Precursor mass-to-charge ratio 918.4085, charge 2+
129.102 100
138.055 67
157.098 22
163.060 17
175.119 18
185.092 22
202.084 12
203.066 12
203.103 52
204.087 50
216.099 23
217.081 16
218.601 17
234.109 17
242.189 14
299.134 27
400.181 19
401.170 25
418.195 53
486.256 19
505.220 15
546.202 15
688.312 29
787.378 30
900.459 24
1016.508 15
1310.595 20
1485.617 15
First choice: KLEDSDVIDDSNSPSNT 0.99
Monoisotopic mass: 1834.8068 Da; Precursor error: -2.4 ppm; Backbone bonds with an ion: 8 of 16; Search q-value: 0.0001; Termini: one end was not made by the enzyme; Stretches of unproven order: K1-L2, E3-D4, S5-D6, D9-N12, P14-S15, N16-T17
Fragment ions: 234.109 [y2+] | 418.195 [y4+] | 505.220 [y5+] | 242.189 [b2+] | 486.256 [b4+] | 688.312 [b6+] | 787.378 [b7+] | 900.459 [b8+] | 216.099 [y2-H2O+] | 217.081 [y2-NH3+] | 400.181 [y4-H2O+] | 401.170 [y4-NH3+] | 299.134 [int. NSP]

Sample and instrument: Experimental condition: material: conidial surface peptides (trypsin shaving); medium: potato dextrose agar. Proteolytic enzyme: trypsin. Data were collected on Q Exactive HF.